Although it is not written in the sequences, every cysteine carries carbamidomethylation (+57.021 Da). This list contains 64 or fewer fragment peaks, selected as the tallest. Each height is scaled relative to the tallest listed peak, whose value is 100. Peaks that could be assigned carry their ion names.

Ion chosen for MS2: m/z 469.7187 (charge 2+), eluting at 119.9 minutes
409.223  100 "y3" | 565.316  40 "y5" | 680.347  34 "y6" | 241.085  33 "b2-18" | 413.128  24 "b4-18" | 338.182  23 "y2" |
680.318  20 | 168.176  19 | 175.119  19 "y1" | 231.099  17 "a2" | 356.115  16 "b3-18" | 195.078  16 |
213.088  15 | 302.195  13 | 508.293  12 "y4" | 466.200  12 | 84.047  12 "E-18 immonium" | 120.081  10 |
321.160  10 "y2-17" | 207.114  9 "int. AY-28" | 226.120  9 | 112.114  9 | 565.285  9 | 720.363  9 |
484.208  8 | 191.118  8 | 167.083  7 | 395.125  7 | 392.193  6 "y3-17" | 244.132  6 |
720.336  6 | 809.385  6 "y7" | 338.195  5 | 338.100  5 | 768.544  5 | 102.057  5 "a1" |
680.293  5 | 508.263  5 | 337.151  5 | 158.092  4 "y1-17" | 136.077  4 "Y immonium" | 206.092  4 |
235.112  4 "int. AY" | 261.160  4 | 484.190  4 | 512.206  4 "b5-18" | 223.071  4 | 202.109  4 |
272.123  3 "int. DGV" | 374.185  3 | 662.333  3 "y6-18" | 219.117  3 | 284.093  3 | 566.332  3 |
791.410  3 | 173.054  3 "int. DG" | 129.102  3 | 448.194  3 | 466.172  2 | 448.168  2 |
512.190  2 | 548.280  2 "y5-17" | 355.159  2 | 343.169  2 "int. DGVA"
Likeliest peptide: EEDGVAYR
Estimated confidence: firm, 99%
Modified residues: none
Molecular formula: C39H59N11O16
Calculated monoisotopic mass: 937.4141 Da
Mass error: +9.3 ppm
Explained intensity: 60%
Cleavages seen: 7 of 7
Measured neutral mass: 937.423 Da

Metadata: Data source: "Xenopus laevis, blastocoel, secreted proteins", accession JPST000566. The sample comes from Xenopus laevis. Cleaved with trypsin.